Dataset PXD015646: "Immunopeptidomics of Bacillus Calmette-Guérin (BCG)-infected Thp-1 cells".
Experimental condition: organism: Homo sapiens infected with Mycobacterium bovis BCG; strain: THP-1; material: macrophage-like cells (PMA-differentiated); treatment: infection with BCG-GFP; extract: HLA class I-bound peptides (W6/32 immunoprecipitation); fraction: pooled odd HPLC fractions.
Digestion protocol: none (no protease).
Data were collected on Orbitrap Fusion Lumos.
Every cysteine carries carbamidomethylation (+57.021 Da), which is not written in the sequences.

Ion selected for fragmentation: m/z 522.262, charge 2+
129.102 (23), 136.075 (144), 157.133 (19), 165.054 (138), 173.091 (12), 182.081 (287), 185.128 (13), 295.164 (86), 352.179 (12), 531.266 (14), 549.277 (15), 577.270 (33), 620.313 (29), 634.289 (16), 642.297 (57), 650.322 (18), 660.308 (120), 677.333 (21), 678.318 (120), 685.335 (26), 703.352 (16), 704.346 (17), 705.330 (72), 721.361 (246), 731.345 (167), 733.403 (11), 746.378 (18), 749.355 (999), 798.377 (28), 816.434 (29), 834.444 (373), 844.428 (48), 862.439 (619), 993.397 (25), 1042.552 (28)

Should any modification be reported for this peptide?
No modification to report.

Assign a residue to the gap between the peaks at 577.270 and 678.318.
The spacing comes out at 101.048. That corresponds to threonine (T), residue mass 101.048.

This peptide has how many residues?
Residues: 9.

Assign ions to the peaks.
182.081 y1+, 295.164 y2+, 577.270 b5+, 678.318 b6+, 749.355 b7+, 862.439 b8+, 660.308 b6-H2O+, 731.345 b7-H2O+, 844.428 b8-H2O+, 549.277 a5+, 650.322 a6+, 721.361 a7+, 834.444 a8+, 157.133 AL-CO internal, 173.091 AT internal, 185.128 AL internal, 136.075 Y immonium

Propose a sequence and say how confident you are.
EGRYATALY (confident, 99%)

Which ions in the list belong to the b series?
b5, b6, b7 and b8.